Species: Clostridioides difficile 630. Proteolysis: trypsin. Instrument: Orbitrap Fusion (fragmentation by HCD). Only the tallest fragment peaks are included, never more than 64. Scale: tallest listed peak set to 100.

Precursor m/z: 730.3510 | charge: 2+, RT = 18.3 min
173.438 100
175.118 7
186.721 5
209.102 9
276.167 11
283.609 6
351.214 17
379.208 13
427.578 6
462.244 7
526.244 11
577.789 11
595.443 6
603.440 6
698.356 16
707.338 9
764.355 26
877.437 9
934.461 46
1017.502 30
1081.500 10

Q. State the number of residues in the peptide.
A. A total of 15 residues.

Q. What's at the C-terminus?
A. R, that is, arginine.

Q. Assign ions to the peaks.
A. 175.118 is y(1)+, 276.167 is y(2)+, 707.338 is y(7)+, 764.355 is y(8)+, 877.437 is y(9)+, 934.461 is y(10)+, 1081.500 is y(11)+, 379.208 is b(4)+, 526.244 is b(5)+, 1017.502 is y(11)-CH4SO+, 462.244 is b(5)-CH4SO+, 351.214 is a(4)+, 698.356 is prec-CH4SO++

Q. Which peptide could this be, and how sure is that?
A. GLAHM[+15.9949]GIGSASGETR [almost certain]